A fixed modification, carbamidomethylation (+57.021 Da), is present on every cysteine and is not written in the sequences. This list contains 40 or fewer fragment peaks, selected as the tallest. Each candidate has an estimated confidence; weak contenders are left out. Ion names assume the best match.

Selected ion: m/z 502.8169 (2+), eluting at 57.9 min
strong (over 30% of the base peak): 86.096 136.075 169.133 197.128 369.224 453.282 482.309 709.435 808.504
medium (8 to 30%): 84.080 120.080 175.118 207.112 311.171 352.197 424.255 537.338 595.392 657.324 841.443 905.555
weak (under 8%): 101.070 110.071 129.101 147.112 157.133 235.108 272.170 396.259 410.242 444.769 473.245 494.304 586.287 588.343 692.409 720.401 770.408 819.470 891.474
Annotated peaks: 175.118 (y1 +R) | 272.170 (y2 +P) | 369.224 (y3 +P) | 482.309 (y4 +L) | 595.392 (y5 +L) | 709.435 (y6 +N) | 808.504 (y7 +V) | 905.555 (y8 +P) | 453.282 (y8++) | 197.128 (b2 +VP) | 410.242 (b4 +VN) | 352.197 (y3-NH3) | 692.409 (y6-NH3) | 444.769 (y8-NH3++) | 169.133 (a2) | 494.304 (precursor-NH3++) | 311.171 (int(PVN)) | 424.255 (int(PVNL)) | 537.338 (int(PVNLL)) | 86.096 (immonium L/I)
Candidate: VPVNLLPPR (0.99)
Mods: none
Molecular formula: C47H81N13O11
Cleavages seen: 8 of 8
From protein: K Homology domain-containing protein (TGME49_209210, S8FEY2)
Position in protein: 793-801
Taxon: Toxoplasma gondii
Precursor neutral mass: 1003.619 Da
Order not shown by the fragments: none

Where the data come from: Species of origin: Toxoplasma gondii ME49. Recorded for this sample: strain: ME49; extract: in-gel tryptic digest. Proteins were subjected to digestion with trypsin. Measured on Orbitrap Eclipse.